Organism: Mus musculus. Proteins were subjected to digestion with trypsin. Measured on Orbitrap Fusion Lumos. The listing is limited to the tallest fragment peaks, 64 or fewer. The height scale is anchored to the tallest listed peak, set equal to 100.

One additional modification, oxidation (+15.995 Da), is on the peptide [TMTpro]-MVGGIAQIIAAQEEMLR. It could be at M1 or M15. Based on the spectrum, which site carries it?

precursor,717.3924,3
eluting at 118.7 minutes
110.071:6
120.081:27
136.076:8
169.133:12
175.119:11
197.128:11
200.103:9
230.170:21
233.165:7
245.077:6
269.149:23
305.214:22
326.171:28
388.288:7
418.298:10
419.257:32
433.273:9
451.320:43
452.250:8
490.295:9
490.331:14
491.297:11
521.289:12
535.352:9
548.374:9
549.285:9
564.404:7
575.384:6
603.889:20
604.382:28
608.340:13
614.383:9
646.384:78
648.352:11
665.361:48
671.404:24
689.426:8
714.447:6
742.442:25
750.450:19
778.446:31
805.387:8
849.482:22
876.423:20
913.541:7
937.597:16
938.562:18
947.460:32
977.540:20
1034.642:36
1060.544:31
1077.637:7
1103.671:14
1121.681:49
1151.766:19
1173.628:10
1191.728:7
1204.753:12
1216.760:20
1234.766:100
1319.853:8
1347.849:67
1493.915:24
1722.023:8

The site is M1, that is, [TMTpro]-M[Oxidation]VGGIAQIIAAQEEMLR. M1 accounts for b(4)+ at 665.361, y(8)+ at 947.460 and y(9)+ at 1060.544, which M15 cannot do.

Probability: 99%
What each peak is:
* 175.119 = y(1)+ +R
* 805.387 = y(6)+
* 876.423 = y(7)+ +A
* 947.460 = y(8)+ +A
* 1060.544 = y(9)+ +I
* 1173.628 = y(10)+ +I
* 452.250 = b(1)+ +[TMTpro]-M[Oxidation]
* 608.340 = b(3)+ +VG
* 665.361 = b(4)+ +G
* 778.446 = b(5)+ +I
* 849.482 = b(6)+ +A
* 977.540 = b(7)+ +Q
* 714.447 = b(5)-CH4SO+
* 913.541 = b(7)-CH4SO+
* 750.450 = a(5)+
* 305.214 = whole tag